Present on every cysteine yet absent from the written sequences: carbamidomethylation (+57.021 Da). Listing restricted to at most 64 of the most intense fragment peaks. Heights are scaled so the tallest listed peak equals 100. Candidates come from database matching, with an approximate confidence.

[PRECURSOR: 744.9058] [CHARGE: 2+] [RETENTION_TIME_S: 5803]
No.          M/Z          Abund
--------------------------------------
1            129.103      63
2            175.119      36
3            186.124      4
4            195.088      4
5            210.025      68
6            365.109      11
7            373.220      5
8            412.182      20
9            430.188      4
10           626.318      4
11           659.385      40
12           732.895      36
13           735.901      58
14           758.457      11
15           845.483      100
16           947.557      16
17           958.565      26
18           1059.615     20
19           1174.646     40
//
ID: EGKDTISVTGNVLR - 0.99
Theoretical neutral mass: 1487.7944 Da
Mass error: +1.8 ppm
Bond coverage: 7 of 13
From protein: Isocitrate dehydrogenase [NADP] (idh, Q88FS1)
Measured neutral mass: 1487.797 Da
Residues whose order the peaks leave open: E1-K3, T9-L13
Matched peaks:
175.119 y1
186.124 int(GK)
412.182 b4-H2O
430.188 b4
626.318 b6-H2O
659.385 y6
735.901 prec-H2O++
758.457 y7
845.483 y8
958.565 y9
1059.615 y10
1174.646 y11

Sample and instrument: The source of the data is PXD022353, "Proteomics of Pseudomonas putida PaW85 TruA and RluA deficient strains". Sampled organism(s): Pseudomonas putida KT2440. Sample conditions: strain: PaW85 (KT2440 isogenic); material: whole cells; genotype: rluA deletion; medium: M9 glucose + casamino acids; time: mid-log phase. The enzyme used for digestion was trypsin. The mass spectrometer used for acquisition was LTQ Orbitrap XL.